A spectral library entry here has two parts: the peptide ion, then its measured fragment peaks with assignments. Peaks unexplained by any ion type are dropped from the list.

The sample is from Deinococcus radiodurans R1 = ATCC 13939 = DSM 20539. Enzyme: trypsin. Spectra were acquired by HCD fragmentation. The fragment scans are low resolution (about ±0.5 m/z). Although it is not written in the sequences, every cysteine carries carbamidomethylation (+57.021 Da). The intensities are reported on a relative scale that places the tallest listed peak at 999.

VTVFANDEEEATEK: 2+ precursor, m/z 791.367
173.3 | 342 <a2> / 183.2 | 714 <b2-H2O> /
201.2 | 732 <b2> / 276.2 | 222 <y2> /
282.3 | 601 <b3-H2O> / 377.3 | 453 <y3> /
448.4 | 285 <y4> / 577.4 | 378 <y5> /
782.6 | 210 <p-H2O++> / 835.5 | 355 <y7> /
1064.6 | 754 <y9> / 1065.7 | 304 <y9 isotope> /
1135.7 | 937 <y10> / 1136.7 | 548 <y10 isotope> /
1282.8 | 999 <y11>
Confidence: 99%

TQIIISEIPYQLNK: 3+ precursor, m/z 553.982
213.2 | 103 <b2-NH3> / 230.2 | 211 <b2> /
343.3 | 400 <b3> / 381.9 | 362 <y6++> /
502.4 | 249 <y4> / 569.5 | 116 <b5> /
762.6 | 999 <y6> / 763.5 | 257 <y6 isotope> /
785.6 | 159 <b7>
Confidence: 99%